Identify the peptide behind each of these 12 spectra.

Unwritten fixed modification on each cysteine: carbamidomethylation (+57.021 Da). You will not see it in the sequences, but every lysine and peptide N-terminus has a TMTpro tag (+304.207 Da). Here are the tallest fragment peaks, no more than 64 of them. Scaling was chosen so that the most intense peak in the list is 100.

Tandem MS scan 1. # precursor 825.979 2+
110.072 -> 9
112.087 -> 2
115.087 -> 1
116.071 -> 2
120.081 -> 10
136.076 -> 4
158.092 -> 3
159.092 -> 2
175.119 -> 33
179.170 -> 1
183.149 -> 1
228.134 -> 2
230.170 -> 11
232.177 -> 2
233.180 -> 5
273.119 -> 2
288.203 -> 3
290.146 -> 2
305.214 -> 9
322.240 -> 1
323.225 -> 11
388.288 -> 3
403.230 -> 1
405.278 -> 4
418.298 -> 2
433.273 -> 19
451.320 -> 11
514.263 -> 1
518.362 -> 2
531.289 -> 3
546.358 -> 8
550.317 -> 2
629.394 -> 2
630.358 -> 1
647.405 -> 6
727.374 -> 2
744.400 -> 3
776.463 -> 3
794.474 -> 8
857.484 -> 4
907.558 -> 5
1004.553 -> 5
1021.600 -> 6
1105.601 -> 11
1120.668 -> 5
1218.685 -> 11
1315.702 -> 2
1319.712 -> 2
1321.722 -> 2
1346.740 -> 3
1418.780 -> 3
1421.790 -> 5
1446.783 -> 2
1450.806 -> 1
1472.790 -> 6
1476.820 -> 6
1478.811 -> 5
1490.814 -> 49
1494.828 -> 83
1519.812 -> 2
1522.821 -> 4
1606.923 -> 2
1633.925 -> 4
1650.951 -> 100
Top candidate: QITFLNVQIDR
Conf.: firm
Protein match: Regulator of G-protein signaling 6 isoform X1 (RGS6, A0A9F5MRU0)
Position in protein: 261-271
Organism: Python bivittatus
Marked peaks: 112.087 is imm R-NH3, 120.081 is imm F, 158.092 is y1-NH3, 175.119 is y1, 273.119 is y2-NH3, 290.146 is y2, 305.214 is intact tag, 403.230 is y3, 405.278 is a1, 433.273 is b1, 514.263 is y4-NH3, 518.362 is a2, 531.289 is y4, 546.358 is b2, 629.394 is b3-H2O, 630.358 is y5, 647.405 is b3, 727.374 is y6-NH3, 744.400 is y6, 776.463 is b4-H2O, 794.474 is b4, 857.484 is y7, 907.558 is b5, 1004.553 is y8, 1021.600 is b6, 1105.601 is y9, 1120.668 is b7, 1218.685 is y10, 1650.951 is precursor

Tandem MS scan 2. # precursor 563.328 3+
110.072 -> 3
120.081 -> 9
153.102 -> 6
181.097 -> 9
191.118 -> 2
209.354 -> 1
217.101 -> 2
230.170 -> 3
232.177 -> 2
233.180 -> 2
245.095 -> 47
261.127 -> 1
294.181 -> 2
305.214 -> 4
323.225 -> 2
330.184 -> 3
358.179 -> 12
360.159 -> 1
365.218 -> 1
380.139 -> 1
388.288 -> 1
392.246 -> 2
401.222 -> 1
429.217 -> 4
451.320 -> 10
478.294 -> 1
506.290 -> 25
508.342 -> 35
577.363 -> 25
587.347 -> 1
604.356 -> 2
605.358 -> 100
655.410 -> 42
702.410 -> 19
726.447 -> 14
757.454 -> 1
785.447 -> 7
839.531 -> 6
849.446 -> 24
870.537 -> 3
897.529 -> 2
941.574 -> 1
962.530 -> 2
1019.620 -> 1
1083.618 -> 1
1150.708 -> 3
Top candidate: SGGVPM(+15.99)LAFGK
Conf.: firm
Protein match: NADH dehydrogenase [ubiquinone] 1 alpha subcomplex subunit 9, mitochondrial (NDUFA9, A0A9F5J0N8)
Position in protein: 221-231
Organism: Python bivittatus
Marked peaks: 120.081 is imm F, 217.101 is int PM(+15.99)-CO, 245.095 is int PM(+15.99), 261.127 is int M(+15.99)L, 305.214 is intact tag, 358.179 is int PM(+15.99)L, 392.246 is b1, 429.217 is int PM(+15.99)LA, 451.320 is y1, 478.294 is a3, 506.290 is b3, 508.342 is y2, 577.363 is a4, 587.347 is b4-H2O, 605.358 is b4, 655.410 is y3, 702.410 is b5, 726.447 is y4, 785.447 is b6-CH4SO, 839.531 is y5, 849.446 is b6, 962.530 is b7, 1019.620 is y7-CH4SO, 1083.618 is y7

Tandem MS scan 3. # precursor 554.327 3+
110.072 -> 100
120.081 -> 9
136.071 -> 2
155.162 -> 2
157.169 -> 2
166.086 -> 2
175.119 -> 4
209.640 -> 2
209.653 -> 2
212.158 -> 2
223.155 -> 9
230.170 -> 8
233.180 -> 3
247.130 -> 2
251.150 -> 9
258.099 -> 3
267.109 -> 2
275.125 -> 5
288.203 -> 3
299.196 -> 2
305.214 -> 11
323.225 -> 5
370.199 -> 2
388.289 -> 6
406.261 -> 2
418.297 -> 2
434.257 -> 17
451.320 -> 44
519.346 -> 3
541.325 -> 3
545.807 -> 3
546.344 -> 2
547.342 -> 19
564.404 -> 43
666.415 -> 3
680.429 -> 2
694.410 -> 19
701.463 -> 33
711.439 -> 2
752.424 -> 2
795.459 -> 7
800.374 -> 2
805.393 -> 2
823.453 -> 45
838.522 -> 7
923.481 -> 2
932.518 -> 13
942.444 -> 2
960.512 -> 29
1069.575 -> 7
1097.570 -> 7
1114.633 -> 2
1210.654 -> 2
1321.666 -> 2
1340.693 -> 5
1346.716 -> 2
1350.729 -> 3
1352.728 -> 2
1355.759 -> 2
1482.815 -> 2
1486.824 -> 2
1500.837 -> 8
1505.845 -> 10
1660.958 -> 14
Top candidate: EIFEHHLK
Conf.: firm
Protein match: Paraplegin (SPG7, A0A9F2R0X7)
Position in protein: 422-429
Organism: Python bivittatus
Marked peaks: 110.072 is imm H, 120.081 is imm F, 223.155 is int HL-CO, 247.130 is int HH-CO, 251.150 is int HL, 267.109 is int EH, 275.125 is int HH, 305.214 is intact tag, 406.261 is a1, 434.257 is b1, 451.320 is y1, 519.346 is a2, 547.342 is b2, 564.404 is y2, 666.415 is a3, 694.410 is b3, 701.463 is y3, 795.459 is a4, 823.453 is b4, 838.522 is y4, 932.518 is a5, 960.512 is b5, 1069.575 is a6, 1097.570 is b6, 1114.633 is y6, 1210.654 is b7, 1660.958 is precursor

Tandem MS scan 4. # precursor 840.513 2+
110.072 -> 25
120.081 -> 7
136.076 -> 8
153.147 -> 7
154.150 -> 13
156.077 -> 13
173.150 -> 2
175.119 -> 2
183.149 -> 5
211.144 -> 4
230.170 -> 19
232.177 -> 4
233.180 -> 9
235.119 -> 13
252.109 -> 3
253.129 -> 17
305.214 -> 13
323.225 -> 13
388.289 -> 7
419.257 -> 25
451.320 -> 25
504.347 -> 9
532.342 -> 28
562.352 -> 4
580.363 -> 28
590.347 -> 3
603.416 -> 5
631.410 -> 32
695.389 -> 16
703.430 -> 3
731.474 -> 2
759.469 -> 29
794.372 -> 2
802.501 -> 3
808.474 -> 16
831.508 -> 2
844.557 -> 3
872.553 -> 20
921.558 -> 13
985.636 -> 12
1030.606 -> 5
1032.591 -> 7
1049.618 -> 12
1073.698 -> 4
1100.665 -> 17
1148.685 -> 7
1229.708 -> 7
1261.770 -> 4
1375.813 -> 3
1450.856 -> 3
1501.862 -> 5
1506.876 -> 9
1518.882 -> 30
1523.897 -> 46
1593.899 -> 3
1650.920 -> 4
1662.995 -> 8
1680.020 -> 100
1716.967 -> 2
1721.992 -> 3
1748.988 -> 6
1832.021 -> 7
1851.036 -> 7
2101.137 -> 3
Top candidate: NLVQLLDEK
Conf.: firm
Protein match: Collagen alpha-1(XVIII) chain-like (LOC103050490, A0A9F2R5V6)
Position in protein: 123-131
Organism: Python bivittatus
Marked peaks: 305.214 is intact tag, 419.257 is b1, 451.320 is y1, 504.347 is a2, 532.342 is b2, 562.352 is y2-H2O, 580.363 is y2, 603.416 is a3, 631.410 is b3, 695.389 is y3, 731.474 is a4, 759.469 is b4, 808.474 is y4, 831.508 is precursor-H2O²⁺, 844.557 is a5, 872.553 is b5, 921.558 is y5, 985.636 is b6, 1032.591 is y6-NH3, 1049.618 is y6, 1100.665 is b7, 1148.685 is y7, 1229.708 is b8, 1261.770 is y8, 1680.020 is precursor

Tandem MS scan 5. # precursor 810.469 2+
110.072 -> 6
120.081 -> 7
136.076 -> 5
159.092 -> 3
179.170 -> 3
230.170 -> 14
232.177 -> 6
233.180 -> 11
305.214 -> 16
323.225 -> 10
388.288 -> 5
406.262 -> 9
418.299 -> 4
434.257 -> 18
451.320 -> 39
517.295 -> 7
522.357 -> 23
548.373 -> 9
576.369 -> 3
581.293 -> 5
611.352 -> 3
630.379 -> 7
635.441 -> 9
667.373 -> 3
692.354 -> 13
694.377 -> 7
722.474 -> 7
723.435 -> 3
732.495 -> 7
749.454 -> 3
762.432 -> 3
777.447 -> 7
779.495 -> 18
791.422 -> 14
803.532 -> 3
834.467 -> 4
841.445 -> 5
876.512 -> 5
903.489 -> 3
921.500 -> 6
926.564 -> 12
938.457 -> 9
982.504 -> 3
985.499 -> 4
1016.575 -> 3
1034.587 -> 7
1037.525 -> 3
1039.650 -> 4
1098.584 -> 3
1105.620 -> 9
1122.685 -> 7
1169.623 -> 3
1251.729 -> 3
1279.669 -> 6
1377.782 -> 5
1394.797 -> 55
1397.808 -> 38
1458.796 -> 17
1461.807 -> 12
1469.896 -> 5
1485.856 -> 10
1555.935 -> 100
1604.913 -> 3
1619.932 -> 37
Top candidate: EM(+15.99)LFGSLAK
Conf.: firm
Protein match: Nardilysin (NRDC, A0A9F2QZ53)
Position in protein: 335-343
Organism: Python bivittatus
Marked peaks: 120.081 is imm F, 305.214 is intact tag, 406.262 is a1, 434.257 is b1, 451.320 is y1, 517.295 is b2-CH4SO, 522.357 is y2, 581.293 is b2, 630.379 is b3-CH4SO, 635.441 is y3, 694.377 is b3, 722.474 is y4, 777.447 is b4-CH4SO, 779.495 is y5, 834.467 is b5-CH4SO, 841.445 is b4, 921.500 is b6-CH4SO, 926.564 is y6, 985.499 is b6, 1034.587 is b7-CH4SO, 1039.650 is y7, 1098.584 is b7, 1105.620 is b8-CH4SO, 1122.685 is y8-CH4SO, 1169.623 is b8, 1619.932 is precursor

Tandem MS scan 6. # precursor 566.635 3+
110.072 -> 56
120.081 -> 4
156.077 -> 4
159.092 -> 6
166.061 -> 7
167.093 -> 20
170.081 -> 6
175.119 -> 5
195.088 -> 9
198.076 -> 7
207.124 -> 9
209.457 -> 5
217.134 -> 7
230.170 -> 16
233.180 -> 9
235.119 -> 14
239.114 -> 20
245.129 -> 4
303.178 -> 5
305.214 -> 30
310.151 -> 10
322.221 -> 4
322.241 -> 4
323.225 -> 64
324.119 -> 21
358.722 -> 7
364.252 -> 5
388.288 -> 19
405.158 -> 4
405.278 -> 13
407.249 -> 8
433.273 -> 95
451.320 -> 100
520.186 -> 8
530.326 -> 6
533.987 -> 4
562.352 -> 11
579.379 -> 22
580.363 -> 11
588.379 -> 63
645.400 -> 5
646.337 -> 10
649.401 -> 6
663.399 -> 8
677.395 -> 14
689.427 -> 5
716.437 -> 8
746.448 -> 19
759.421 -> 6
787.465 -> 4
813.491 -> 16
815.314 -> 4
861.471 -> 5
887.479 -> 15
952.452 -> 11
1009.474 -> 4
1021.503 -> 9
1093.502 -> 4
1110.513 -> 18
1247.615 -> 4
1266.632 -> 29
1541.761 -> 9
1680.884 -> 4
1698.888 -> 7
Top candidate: QPFCDGTHK
Conf.: firm
Protein match: CDGSH iron-sulfur domain-containing protein 3, mitochondrial isoform X1 (CISD3, A0A9F5MV99)
Position in protein: 68-76
Organism: Python bivittatus
Marked peaks: 110.072 is imm H, 120.081 is imm F, 217.134 is int PF-CO, 239.114 is int TH, 245.129 is int PF, 305.214 is intact tag, 405.158 is int PFC, 405.278 is a1, 433.273 is b1, 451.320 is y1, 520.186 is int PFCD, 530.326 is b2, 588.379 is y2, 649.401 is a3, 677.395 is b3, 689.427 is y3, 746.448 is y4, 861.471 is y5, 952.452 is b5, 1009.474 is b6, 1021.503 is y6, 1093.502 is b7-NH3, 1110.513 is b7, 1247.615 is y8-H2O

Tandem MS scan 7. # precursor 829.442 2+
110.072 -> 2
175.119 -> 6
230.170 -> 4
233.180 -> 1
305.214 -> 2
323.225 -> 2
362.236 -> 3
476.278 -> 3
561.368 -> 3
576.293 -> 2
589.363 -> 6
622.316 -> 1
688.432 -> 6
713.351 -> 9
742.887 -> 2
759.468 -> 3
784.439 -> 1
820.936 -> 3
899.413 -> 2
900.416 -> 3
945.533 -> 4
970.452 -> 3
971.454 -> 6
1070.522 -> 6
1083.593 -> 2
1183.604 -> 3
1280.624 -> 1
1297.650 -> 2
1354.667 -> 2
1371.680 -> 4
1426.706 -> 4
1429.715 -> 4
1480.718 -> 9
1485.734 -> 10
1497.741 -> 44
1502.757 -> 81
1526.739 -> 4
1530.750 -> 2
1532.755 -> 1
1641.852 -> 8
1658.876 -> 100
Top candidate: GNLVAGEHCQLR
Conf.: good
Protein match: Obscurin-like protein 1 (OBSL1, A0A9F2R4A6)
Position in protein: 1953-1964
Organism: Python bivittatus
Marked peaks: 110.072 is imm H, 175.119 is y1, 305.214 is intact tag, 362.236 is b1, 476.278 is b2, 561.368 is a3, 576.293 is y4, 589.363 is b3, 688.432 is b4, 713.351 is y5, 759.468 is b5, 820.936 is precursor-NH3²⁺, 899.413 is y7, 945.533 is b7, 970.452 is y8

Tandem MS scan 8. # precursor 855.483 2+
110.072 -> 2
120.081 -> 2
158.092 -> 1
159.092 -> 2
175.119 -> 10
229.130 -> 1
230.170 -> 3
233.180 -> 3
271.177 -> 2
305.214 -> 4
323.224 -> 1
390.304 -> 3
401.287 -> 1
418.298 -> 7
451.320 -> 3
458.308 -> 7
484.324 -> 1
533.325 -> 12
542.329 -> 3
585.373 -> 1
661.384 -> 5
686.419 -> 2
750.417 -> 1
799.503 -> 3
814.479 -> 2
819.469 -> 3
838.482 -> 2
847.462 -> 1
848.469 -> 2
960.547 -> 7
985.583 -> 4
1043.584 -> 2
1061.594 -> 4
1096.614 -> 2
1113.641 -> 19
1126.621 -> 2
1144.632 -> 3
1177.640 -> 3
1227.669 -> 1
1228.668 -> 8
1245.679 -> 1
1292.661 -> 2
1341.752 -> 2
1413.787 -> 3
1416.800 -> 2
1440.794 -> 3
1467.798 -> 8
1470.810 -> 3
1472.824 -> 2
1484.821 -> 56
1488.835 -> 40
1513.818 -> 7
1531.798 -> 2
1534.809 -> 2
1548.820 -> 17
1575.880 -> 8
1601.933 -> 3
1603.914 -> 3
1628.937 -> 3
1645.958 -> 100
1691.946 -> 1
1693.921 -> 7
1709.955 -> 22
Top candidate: LDQWLTTM(+15.99)LLR
Conf.: good
Marked peaks: 158.092 is y1-NH3, 159.092 is imm W, 175.119 is y1, 271.177 is y2-NH3, 305.214 is intact tag, 390.304 is a1, 401.287 is y3, 418.298 is b1, 484.324 is y4-CH4SO, 533.325 is b2, 585.373 is y5-CH4SO, 661.384 is b3, 686.419 is y6-CH4SO, 750.417 is y6, 799.503 is y7-CH4SO, 819.469 is a4, 847.462 is b4, 960.547 is b5, 985.583 is y8-CH4SO, 1043.584 is b6-H2O, 1061.594 is b6, 1113.641 is y9-CH4SO, 1144.632 is b7-H2O, 1177.640 is y9, 1228.668 is y10-CH4SO, 1245.679 is b8-CH4SO, 1292.661 is y10, 1709.955 is precursor

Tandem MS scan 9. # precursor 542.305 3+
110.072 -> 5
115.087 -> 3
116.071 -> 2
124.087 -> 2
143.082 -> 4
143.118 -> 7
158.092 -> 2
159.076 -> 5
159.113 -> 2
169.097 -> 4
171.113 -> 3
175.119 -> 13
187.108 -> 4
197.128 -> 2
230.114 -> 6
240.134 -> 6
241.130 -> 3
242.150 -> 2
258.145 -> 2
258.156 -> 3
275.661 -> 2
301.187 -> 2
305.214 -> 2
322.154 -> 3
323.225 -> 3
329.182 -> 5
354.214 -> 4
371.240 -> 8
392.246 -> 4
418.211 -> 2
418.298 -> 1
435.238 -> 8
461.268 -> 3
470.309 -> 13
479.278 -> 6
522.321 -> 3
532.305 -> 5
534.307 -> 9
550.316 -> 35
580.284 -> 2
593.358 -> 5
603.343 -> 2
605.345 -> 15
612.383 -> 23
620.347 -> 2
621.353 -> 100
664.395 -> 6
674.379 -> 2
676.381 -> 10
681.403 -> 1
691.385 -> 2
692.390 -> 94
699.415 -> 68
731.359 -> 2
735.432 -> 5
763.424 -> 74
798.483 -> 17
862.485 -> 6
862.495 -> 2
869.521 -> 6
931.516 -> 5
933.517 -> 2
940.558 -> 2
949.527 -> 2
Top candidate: SSAAAAVSAAVLM(+15.99)R
Conf.: firm
Protein match: PDZ and LIM domain protein 5-like (LOC103062788, A0A9F2WB60)
Position in protein: 181-194
Organism: Python bivittatus
Marked peaks: 115.087 is int AA-CO, 143.082 is int AA, 143.118 is int AV-CO, 158.092 is y1-NH3, 159.076 is int SA, 159.113 is int VS-CO, 169.097 is int VS-H2O, 171.113 is int AV, 175.119 is y1, 187.108 is int VS, 230.114 is int SAA, 240.134 is int AVS-H2O, 242.150 is int AAV, 258.145 is int AVS, 258.156 is y2-CH4SO, 305.214 is intact tag, 322.154 is y2, 329.182 is int AAVS, 371.240 is y3-CH4SO, 392.246 is b1, 418.211 is y3-NH3, 435.238 is y3, 461.268 is b2-H2O, 470.309 is y4-CH4SO, 479.278 is b2, 522.321 is a3, 532.305 is b3-H2O, 534.307 is y4, 550.316 is b3, 593.358 is a4, 603.343 is b4-H2O, 605.345 is y5, 612.383 is y6-CH4SO, 621.353 is b4, 664.395 is a5, 674.379 is b5-H2O, 676.381 is y6, 692.390 is b5, 699.415 is y7-CH4SO, 735.432 is a6, 763.424 is b6, 798.483 is y8-CH4SO, 862.485 is y8, 862.495 is b7, 869.521 is y9-CH4SO, 931.516 is b8-H2O, 933.517 is y9, 940.558 is y10-CH4SO, 949.527 is b8

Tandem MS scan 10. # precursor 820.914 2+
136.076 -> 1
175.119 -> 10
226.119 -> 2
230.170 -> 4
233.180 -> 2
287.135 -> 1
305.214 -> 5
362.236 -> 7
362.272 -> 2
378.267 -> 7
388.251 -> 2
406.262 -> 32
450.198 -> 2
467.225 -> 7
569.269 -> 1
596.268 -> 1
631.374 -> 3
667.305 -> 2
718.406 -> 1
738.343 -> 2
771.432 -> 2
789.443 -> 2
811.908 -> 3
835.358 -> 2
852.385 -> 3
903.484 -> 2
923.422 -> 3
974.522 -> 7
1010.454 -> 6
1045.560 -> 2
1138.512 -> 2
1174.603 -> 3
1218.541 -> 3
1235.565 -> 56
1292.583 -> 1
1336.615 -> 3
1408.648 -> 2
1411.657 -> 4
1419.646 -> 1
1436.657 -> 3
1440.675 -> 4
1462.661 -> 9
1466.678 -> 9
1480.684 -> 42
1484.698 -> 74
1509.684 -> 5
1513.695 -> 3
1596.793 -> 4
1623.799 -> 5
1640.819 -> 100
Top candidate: TPQSANAAEYER
Conf.: firm
Protein match: Platelet endothelial cell adhesion molecule (PECAM1, A0A9F2QZG0)
Position in protein: 158-169
Organism: Python bivittatus
Marked peaks: 136.076 is imm Y, 175.119 is y1, 287.135 is y2-NH3, 305.214 is intact tag, 378.267 is a1, 406.262 is b1, 450.198 is y3-NH3, 467.225 is y3, 569.269 is int PQSANA, 596.268 is y4, 631.374 is b3, 667.305 is y5, 718.406 is b4, 738.343 is y6, 771.432 is b5-H2O, 789.443 is b5, 811.908 is precursor-H2O²⁺, 835.358 is y7-NH3, 852.385 is y7, 903.484 is b6, 923.422 is y8, 974.522 is b7, 1010.454 is y9, 1045.560 is b8, 1138.512 is y10, 1174.603 is b9, 1218.541 is y11-NH3, 1235.565 is y11, 1640.819 is precursor

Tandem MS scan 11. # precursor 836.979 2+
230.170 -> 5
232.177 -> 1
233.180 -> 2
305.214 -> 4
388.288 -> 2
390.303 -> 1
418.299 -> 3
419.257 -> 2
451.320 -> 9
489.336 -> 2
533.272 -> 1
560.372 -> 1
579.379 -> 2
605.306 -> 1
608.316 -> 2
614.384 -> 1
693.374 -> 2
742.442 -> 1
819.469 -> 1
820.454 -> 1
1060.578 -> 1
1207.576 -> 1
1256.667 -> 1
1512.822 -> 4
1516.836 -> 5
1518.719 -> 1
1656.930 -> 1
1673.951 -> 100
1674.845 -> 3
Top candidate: IAANQEQYK
Conf.: good
Protein match: CAP-Gly domain-containing linker protein 1 isoform X1 (CLIP1, A0A9F5INY3)
Position in protein: 1020-1028
Organism: Python bivittatus
Marked peaks: 305.214 is intact tag, 390.303 is a1, 418.299 is b1, 451.320 is y1, 489.336 is b2, 560.372 is b3, 614.384 is y2, 742.442 is y3

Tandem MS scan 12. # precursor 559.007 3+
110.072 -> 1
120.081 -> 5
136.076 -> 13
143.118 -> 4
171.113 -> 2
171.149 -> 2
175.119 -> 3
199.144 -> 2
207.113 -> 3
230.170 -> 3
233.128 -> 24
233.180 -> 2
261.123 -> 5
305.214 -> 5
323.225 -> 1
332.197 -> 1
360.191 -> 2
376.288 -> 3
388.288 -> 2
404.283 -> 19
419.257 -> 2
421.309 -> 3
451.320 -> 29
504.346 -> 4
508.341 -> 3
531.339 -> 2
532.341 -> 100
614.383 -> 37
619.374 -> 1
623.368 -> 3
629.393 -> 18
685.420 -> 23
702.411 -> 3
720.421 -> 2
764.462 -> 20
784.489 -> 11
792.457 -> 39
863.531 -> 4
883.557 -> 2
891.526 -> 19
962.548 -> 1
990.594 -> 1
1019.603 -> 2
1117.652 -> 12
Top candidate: VQPYVVAYK
Conf.: firm
Protein match: Basigin (BSG, A0A9F2R0T9)
Position in protein: 107-115
Organism: Python bivittatus
Marked peaks: 136.076 is imm Y, 143.118 is int VA-CO, 171.113 is int VA, 171.149 is int VV-CO, 199.144 is int VV, 233.128 is int PY-CO, 261.123 is int PY, 305.214 is intact tag, 360.191 is int PYV, 376.288 is a1, 404.283 is b1, 451.320 is y1, 504.346 is a2, 532.341 is b2, 614.383 is y2, 629.393 is b3, 685.420 is y3, 764.462 is a4, 784.489 is y4, 792.457 is b4, 863.531 is a5, 883.557 is y5, 891.526 is b5, 990.594 is b6

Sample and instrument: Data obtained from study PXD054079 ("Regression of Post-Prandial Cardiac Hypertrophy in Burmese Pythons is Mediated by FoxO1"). The biological source of the sample is Python bivittatus. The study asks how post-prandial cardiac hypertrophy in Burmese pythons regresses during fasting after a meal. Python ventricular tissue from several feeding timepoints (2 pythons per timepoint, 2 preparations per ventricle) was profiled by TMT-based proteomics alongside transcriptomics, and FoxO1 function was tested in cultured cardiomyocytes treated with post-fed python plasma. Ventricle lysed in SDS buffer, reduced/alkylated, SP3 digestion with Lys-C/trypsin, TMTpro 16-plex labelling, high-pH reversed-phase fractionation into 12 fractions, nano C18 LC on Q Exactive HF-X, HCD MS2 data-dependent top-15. Proteolysis: trypsin. The instrument was Q Exactive HF-X. Fragments with a clear isotope pattern were recalculated as singly charged ions.